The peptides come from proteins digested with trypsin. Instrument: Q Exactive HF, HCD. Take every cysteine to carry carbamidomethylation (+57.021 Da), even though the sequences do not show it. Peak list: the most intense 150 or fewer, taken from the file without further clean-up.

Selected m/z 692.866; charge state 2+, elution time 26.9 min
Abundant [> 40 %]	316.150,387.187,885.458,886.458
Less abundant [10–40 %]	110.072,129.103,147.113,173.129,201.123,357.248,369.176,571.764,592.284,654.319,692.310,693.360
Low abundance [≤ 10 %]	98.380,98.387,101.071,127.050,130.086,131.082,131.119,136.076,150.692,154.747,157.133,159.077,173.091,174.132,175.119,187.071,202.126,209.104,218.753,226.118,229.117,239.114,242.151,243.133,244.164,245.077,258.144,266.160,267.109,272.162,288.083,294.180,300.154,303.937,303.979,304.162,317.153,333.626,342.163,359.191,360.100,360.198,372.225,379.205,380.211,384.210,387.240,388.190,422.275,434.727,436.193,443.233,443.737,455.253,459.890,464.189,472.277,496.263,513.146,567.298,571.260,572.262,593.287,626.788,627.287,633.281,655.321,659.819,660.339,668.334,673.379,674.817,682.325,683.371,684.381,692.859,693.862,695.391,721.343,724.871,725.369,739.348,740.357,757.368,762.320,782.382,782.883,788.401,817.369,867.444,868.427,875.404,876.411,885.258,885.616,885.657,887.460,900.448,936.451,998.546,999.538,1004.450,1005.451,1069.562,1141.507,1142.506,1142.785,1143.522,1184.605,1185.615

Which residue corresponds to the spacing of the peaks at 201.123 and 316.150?
The separation is 115.027, consistent with aspartate (D) at residue mass 115.027.

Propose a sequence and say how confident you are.
SLDAIPDNHKFK
Match probability: 99%

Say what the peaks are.
y1	147.11
y2	294.18
y3	422.28
y5	673.38
y6	788.40
y7	885.46
y7++	443.23
y8	998.55
y10	1184.61
b2	201.12
b3	316.15
b4	387.19
y1-H2O	129.10
y1-NH3	130.09
y7-H2O	867.44
y7-NH3	868.43
b4-H2O	369.18
a2	173.13
a4	359.19
precursor++	692.86
internal DA-CO	159.08
internal DA	187.07
internal LD	229.12
internal HK	266.16
internal LDA	300.15
internal PDNH	464.19
internal PDNHK	592.28
internal PDNHKF	739.35
H immonium	110.07
a2 isotope	174.13
b2 isotope	202.13
b3 isotope	317.15
a4 isotope	360.20
b4 isotope	388.19
y7++ isotope	443.74
internal PDNHK isotope	593.29
internal PDNHKF isotope	740.36
y7 isotope	886.46
y7 2nd isotope	887.46
y10 isotope	1185.62

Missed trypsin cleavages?
1 left uncut: after K10.

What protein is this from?
F-actin-capping protein subunit beta (Capzb, P47757), residues 245 to 256.

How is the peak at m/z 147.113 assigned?
m/z 147.113 is due to y1, that is, the last residue (K), charge 1+.